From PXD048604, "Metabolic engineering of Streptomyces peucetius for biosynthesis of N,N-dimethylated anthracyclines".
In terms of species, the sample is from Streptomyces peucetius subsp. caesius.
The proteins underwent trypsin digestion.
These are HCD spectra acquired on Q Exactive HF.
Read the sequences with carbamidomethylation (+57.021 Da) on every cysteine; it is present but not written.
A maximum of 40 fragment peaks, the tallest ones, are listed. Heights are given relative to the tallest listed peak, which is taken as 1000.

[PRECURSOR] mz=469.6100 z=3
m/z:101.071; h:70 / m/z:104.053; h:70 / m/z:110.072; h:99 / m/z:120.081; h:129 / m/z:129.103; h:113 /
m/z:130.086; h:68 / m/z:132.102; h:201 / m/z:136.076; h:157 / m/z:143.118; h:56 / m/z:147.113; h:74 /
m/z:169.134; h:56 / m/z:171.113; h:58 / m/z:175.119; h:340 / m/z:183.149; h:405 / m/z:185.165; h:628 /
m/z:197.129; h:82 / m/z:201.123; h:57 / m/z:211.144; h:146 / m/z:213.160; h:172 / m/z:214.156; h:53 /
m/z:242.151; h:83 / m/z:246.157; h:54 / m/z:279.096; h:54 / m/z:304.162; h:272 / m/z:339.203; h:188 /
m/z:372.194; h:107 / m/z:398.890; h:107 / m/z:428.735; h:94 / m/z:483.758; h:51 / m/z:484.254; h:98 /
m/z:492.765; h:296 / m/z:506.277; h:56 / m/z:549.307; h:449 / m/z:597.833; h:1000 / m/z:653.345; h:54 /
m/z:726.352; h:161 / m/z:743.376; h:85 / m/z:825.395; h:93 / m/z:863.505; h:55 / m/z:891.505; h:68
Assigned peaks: y1 +R 175.119; y2 +E 304.162; y6 743.376; y6++ 372.194; y7++ +L 428.735; y8++ +Q 492.765; y9++ +L 549.307; y10++ +P 597.833; y10+++ 398.890; b2 +IV 213.160; y6-NH3 726.352; y8-H2O++ 483.758; y8-NH3++ 484.254; a2 185.165; internal-VP-CO 169.134; internal-PL-CO 183.149; internal-VP 197.129; internal-PL 211.144; internal-LQ-CO 214.156; internal-LQ 242.151; internal-PLQ 339.203; Imm-Q 101.071
Matches:
1. IVPLQLPGREER	high
Elemental formula: C62H107N19O18
Calculated monoisotopic mass: 1405.8041 Da
Matched intensity: 77%
Backbone bonds with an ion: 7 of 11
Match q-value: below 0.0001
Organism: Streptomyces peucetius
Order taken from the database: I1-V2, P7-E10